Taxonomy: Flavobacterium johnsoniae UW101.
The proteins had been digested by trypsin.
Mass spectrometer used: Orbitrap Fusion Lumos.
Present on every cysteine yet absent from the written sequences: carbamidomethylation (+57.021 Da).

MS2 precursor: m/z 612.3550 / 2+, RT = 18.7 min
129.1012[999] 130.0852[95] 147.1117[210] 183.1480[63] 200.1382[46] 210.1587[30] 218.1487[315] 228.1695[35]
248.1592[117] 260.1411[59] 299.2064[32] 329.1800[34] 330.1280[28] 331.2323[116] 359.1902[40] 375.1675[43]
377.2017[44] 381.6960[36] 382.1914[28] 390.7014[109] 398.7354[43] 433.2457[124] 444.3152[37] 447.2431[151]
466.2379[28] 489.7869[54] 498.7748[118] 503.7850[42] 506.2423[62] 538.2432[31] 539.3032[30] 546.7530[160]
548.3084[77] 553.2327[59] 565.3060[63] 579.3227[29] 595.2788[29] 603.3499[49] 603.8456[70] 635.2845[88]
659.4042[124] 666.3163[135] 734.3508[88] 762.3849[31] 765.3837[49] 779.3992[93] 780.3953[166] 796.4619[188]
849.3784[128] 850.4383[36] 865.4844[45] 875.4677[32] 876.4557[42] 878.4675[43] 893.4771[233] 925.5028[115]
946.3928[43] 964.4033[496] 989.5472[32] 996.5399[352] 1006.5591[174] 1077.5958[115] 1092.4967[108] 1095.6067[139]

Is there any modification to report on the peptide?
No reportable modification.

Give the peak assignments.
y1 = 147.1117 | y2 = 218.1487 | y3 = 331.2323 | y4 = 444.3152 | y6 = 659.4042 | y7 = 796.4619 | y7++ = 398.7354 | y8 = 925.5028 | y9 = 996.5399 | y9++ = 498.7748 | y10 = 1095.6067 | y10++ = 548.3084 | b2 = 228.1695 | b3 = 299.2064 | b5 = 565.3060 | b7 = 780.3953 | b7++ = 390.7014 | b8 = 893.4771 | b8++ = 447.2431 | b9 = 1006.5591 | b9++ = 503.7850 | b10 = 1077.5958 | b10++ = 539.3032 | y1-H2O = 129.1012 | y1-NH3 = 130.0852 | y2-H2O = 200.1382 | b2-H2O = 210.1587 | b7-H2O = 762.3849 | b7-H2O++ = 381.6960 | b7-NH3++ = 382.1914 | b8-H2O = 875.4677 | b8-NH3 = 876.4557 | a8 = 865.4844 | precursor-H2O++ = 603.3499 | precursor-NH3++ = 603.8456 | int(SQI) = 329.1800 | int(HSQI) = 466.2379

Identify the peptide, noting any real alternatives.
1. KVAEHSQIIAK | secure
Likely also present: MKDDVEEETK, 2+, precursor 612.27. Ions: y2 = 248.1592 | b2 = 260.1411 | b3 = 375.1675 | y3 = 377.2017 | y4 = 506.2423 | y5 = 635.2845 | y6 = 734.3508 | y7 = 849.3784 | y8 = 964.4033 | y9 = 1092.4967